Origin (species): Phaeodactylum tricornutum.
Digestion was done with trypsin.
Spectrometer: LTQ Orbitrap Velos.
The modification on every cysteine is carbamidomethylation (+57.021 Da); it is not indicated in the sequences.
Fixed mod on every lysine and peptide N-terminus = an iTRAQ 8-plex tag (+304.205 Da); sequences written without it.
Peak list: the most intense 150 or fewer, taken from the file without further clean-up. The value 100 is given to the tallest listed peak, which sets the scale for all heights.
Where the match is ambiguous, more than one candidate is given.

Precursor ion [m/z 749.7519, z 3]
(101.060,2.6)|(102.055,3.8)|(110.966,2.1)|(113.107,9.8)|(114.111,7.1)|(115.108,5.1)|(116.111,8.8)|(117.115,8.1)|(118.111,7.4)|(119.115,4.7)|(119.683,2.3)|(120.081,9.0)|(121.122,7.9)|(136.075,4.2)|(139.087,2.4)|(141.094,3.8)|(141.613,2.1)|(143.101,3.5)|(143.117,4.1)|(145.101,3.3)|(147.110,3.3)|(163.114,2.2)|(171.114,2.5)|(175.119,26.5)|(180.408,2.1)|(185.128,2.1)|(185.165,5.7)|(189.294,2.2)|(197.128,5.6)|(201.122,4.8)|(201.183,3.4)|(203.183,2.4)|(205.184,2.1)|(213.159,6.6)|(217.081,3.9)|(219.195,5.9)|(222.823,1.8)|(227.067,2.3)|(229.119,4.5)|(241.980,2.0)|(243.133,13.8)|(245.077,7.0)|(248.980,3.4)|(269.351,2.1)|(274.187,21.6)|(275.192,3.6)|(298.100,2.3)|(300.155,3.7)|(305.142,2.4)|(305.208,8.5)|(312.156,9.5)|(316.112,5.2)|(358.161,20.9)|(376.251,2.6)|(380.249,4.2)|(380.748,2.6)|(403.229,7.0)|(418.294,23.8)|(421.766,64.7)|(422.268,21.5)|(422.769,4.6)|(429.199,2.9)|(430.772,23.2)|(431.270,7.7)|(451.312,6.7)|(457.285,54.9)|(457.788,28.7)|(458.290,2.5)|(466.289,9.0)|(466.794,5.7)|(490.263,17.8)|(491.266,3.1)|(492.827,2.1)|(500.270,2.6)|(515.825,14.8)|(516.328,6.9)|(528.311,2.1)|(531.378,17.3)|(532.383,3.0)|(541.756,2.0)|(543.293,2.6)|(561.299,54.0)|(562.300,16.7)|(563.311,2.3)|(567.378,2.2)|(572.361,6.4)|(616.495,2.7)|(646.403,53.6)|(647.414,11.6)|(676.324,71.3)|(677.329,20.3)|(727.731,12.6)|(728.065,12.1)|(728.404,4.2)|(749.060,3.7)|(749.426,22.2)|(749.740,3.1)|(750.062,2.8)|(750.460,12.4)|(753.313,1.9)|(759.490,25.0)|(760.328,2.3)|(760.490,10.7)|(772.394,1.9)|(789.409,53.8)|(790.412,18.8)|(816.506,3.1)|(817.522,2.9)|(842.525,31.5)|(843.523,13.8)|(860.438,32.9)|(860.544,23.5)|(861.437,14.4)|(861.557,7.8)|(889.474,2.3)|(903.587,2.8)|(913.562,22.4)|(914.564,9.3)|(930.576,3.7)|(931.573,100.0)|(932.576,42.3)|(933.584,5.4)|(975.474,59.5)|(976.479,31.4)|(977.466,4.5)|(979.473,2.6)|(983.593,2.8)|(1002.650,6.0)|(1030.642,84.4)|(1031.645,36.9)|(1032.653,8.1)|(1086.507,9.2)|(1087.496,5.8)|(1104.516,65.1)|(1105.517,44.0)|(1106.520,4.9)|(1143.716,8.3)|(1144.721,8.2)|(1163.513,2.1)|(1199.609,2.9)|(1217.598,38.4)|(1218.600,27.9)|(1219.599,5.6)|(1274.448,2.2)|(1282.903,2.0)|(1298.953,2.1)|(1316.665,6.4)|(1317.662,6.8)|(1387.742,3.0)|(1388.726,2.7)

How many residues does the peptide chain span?
Its length is 18 residues.

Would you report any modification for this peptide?
Negative.

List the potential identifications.
1) LLDLTAVIEDALDASEVR	0.99

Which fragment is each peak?
y1 (175.12) | y2 (274.19) | y3 (403.23) | y4 (490.26) | y5 (561.30) | y6 (676.32) | y7 (789.41) | y8 (860.44) | y9 (975.47) | y10 (1104.52) | y11 (1217.60) | y12 (1316.67) | b1 (418.29) | b2 (531.38) | b3 (646.40) | b4 (759.49) | b5 (860.54) | b6 (931.57) | b7 (1030.64) | b8 (1143.72) | y5-H2O (543.29) | y10-H2O (1086.51) | y10-NH3 (1087.50) | b5-H2O (842.53) | b6-H2O (913.56) | a7 (1002.65) | int AV-CO (143.12) | int AV (171.11) | int AL (185.13) | int VI-CO (185.17) | int LD-CO (201.12) | int VI (213.16) | int SE (217.08) | int ED-H2O (227.07) | int LD (229.12) | int IE (243.13) | int ED (245.08) | int EDA-H2O (298.10) | int DAL (300.16) | int EDA (316.11) | int IED (358.16) | int IEDA (429.20) | E immonium (102.06) | tag reporter (113.11) | tag reporter (114.11) | tag reporter (115.11) | tag reporter (116.11) | tag reporter (117.12) | tag reporter (118.11) | tag reporter (119.12) | tag reporter (121.12) | y2 isotope (275.19) | y4 isotope (491.27) | b2 isotope (532.38) | y5 isotope (562.30) | y6 isotope (677.33) | b4 isotope (760.49) | y7 isotope (790.41) | b5-H2O isotope (843.52) | y8 isotope (861.44) | b6-H2O isotope (914.56) | b6 isotope (932.58) | b6 2nd isotope (933.58) | y9 isotope (976.48) | b7 isotope (1031.65) | b7 2nd isotope (1032.65) | y10 isotope (1105.52) | y10 2nd isotope (1106.52) | b8 isotope (1144.72) | y11 isotope (1218.60) | y11 2nd isotope (1219.60) | y12 isotope (1317.66)

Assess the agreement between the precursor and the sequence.
Against the calculated m/z of 749.7510, the error is +1.2 ppm.

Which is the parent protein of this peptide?
PX domain-containing protein (PTTT1_LOCUS30110, A0A8J9TFF4), residues 15 to 32.

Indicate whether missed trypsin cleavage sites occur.
The peptide contains none.